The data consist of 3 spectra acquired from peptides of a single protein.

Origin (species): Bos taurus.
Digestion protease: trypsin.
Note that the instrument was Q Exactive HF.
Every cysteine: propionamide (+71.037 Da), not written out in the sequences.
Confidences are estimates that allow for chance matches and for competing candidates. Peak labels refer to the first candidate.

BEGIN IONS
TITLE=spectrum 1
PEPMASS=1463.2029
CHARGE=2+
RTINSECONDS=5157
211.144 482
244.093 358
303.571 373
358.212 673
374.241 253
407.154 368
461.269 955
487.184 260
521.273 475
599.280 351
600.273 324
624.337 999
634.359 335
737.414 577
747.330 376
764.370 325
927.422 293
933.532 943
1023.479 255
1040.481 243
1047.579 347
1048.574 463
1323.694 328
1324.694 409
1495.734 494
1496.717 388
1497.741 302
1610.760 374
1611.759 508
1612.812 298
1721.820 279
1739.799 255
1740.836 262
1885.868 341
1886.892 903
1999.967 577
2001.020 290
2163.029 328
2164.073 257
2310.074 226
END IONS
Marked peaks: 211.144 -> internal-PI | 244.093 -> b2+ | 358.212 -> internal-PIF | 374.241 -> y4+ | 407.154 -> b3+ | 461.269 -> y5+ | 487.184 -> b4-NH3+ | 521.273 -> internal-YPIF | 599.280 -> b5-H2O+ | 600.273 -> b5-NH3+ | 624.337 -> y6+ | 634.359 -> internal-PIFYL | 737.414 -> y7+ | 747.330 -> b6-NH3+ | 764.370 -> b6+ | 927.422 -> b7+ | 933.532 -> y9+ | 1023.479 -> b8-NH3+ | 1047.579 -> y10+ | 1323.694 -> y12+ | 1324.694 -> y12+ iso1 | 1495.734 -> y14+ | 1610.760 -> y15+ | 1611.759 -> y15+ iso1 | 1721.820 -> y16-NH3+ | 1885.868 -> y17+
Best candidate: ENYPIFYLFQDGDFENPVLYSGAVK, probability 99%

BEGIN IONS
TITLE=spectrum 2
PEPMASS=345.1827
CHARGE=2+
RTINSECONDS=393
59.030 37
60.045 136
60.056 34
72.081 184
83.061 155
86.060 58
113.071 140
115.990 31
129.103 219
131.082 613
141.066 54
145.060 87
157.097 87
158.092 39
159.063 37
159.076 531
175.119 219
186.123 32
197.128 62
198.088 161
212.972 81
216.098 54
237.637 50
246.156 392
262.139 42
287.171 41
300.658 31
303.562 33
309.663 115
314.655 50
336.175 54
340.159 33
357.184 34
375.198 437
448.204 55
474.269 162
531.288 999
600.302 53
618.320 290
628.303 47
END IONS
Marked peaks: 60.045 -> Imm-S | 72.081 -> Imm-V | 129.103 -> internal-GV-CO | 131.082 -> a2+ | 141.066 -> b2-H2O+ | 145.060 -> internal-SG | 157.097 -> internal-GV | 158.092 -> y1-NH3+ | 159.076 -> b2+ | 175.119 -> y1+ | 198.088 -> b3-H2O+ | 216.098 -> b3+ | 237.637 -> y4++ | 246.156 -> y2+ | 300.658 -> y6-H2O++ | 309.663 -> y6++ | 336.175 -> precursor-H2O++ | 357.184 -> y3-H2O+ | 375.198 -> y3+ | 474.269 -> y4+ | 531.288 -> y5+ | 618.320 -> y6+
Best candidate: ASGVEAR, probability 99%

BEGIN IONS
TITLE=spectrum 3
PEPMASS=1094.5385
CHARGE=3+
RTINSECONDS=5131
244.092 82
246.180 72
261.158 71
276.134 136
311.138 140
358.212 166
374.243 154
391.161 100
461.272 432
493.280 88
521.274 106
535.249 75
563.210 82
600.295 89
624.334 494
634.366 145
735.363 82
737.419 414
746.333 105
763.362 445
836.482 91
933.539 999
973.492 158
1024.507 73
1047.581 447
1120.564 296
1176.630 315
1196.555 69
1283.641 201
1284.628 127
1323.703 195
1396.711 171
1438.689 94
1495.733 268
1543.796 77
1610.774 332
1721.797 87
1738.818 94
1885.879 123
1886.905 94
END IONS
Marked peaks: 244.092 -> internal-EN | 246.180 -> y2+ | 261.158 -> internal-IF | 276.134 -> internal-FQ | 311.138 -> internal-FY | 358.212 -> internal-PIF | 374.243 -> y4+ | 391.161 -> internal-FQD | 461.272 -> y5+ | 521.274 -> internal-YPIF | 535.249 -> internal-KENY | 600.295 -> b5+ | 624.334 -> y6+ | 735.363 -> a6+ | 737.419 -> y7+ | 746.333 -> b6-NH3+ | 763.362 -> b6+ | 836.482 -> y8+ | 933.539 -> y9+ | 973.492 -> b8+ | 1047.581 -> y10+ | 1120.564 -> b9+ | 1176.630 -> y11+ | 1283.641 -> b10+ | 1323.703 -> y12+ | 1396.711 -> b11+ | 1495.733 -> y14+ | 1543.796 -> b12+ | 1610.774 -> y15+ | 1721.797 -> y16-NH3+ | 1738.818 -> y16+ | 1885.879 -> y17+
Best candidate: LDKENYPIFYLFQDGDFENPVLYSGAVK, probability 99%

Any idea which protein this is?
Endoplasmic reticulum resident protein 29 (ERP29, P81623).

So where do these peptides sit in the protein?
LDKENYPIFYLFQDGDFENPVLYSGAVK (107-134), ENYPIFYLFQDGDFENPVLYSGAVK (110-134), ASGVEAR (168-174).

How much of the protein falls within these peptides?
14%, that is 35 of 258 residues.